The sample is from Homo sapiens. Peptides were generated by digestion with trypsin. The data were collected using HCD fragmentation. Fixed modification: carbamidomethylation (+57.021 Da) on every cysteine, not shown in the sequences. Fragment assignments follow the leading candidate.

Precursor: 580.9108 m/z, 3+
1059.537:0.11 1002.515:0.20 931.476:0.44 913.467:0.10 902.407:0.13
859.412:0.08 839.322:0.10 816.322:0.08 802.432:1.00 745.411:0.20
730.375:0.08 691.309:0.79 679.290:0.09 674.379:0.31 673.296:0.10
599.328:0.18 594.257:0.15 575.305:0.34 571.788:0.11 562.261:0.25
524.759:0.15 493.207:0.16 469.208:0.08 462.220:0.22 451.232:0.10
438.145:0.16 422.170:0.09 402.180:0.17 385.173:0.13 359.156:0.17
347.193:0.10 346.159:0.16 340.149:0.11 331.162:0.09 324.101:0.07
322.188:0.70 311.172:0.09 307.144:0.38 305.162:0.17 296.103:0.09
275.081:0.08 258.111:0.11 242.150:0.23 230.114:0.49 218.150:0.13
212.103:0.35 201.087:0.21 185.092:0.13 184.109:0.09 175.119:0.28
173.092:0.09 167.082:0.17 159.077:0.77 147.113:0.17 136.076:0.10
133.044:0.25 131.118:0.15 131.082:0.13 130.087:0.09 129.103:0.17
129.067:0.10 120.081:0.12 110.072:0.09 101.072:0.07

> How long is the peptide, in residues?
Residues: 14.

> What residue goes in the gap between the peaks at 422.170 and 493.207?
The residue matching the gap of 71.037 is alanine (A), residue mass 71.037.

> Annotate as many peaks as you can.
147.113 (y1), 307.144 (y2), 422.170 (y3), 493.207 (y4), 594.257 (y5), 691.309 (y6), 346.159 (y6^2+), 902.407 (y8), 242.150 (b2), 402.180 (b3), 679.290 (b5), 839.322 (b6), 129.103 (y1-H2O), 130.087 (y1-NH3), 673.296 (y6-H2O), 385.173 (PTAD internal), 438.145 (CYN internal), 101.072 (imm Q), 133.044 (imm C(cam)), 136.076 (imm Y)

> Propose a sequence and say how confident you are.
LQCYNCPNPTADCK 99%